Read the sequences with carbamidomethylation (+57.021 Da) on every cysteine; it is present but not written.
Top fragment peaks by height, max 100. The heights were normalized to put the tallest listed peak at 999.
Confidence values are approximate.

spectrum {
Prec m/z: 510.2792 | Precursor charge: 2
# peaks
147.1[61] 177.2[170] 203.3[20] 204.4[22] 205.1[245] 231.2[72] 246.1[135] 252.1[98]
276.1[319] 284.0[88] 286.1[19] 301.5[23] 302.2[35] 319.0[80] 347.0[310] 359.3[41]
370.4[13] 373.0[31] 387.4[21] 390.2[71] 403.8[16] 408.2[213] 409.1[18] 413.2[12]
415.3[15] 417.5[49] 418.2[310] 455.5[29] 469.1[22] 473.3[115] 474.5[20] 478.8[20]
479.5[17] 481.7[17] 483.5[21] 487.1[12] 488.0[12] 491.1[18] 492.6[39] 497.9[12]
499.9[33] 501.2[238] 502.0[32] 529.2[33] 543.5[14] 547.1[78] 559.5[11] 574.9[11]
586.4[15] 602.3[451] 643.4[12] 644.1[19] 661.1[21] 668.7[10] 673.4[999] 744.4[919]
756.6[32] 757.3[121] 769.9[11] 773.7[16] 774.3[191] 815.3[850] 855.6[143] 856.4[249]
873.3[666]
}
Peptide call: GFAAAENLVK (0.99)
PTMs: none
Error: -0.9 ppm
Intensity explained: 85%
Observed mass: 1018.544 Da
Order not shown by the fragments: G1-F2
Ion assignments: 673.4 = y6; 744.4 = y7; 815.3 = y8; 873.3 = b9; 602.3 = y5; 276.1 = b3; 347.0 = b4; 418.2 = b5; 856.4 = b9-NH3; 205.1 = b2; 501.2 = parent-H2O++; 408.2 = y8++; 774.3 = b8; 177.2 = a2; 246.1 = y2; 757.3 = b8-NH3; 473.3 = y4; 547.1 = b6; 390.2 = a5; 147.1 = y1; 359.3 = y3; 529.2 = b6-H2O; 301.5 = y5++

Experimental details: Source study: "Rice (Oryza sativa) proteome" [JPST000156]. Origin (species): Oryza sativa. Recorded for this sample: material: undifferentiated cultured cells; extract: tryptic digest; fraction: IEF fraction 4. Protein cleavage by trypsin. MS instrument: LTQ Orbitrap. Fragment masses are of low resolution, good to about 0.5 m/z.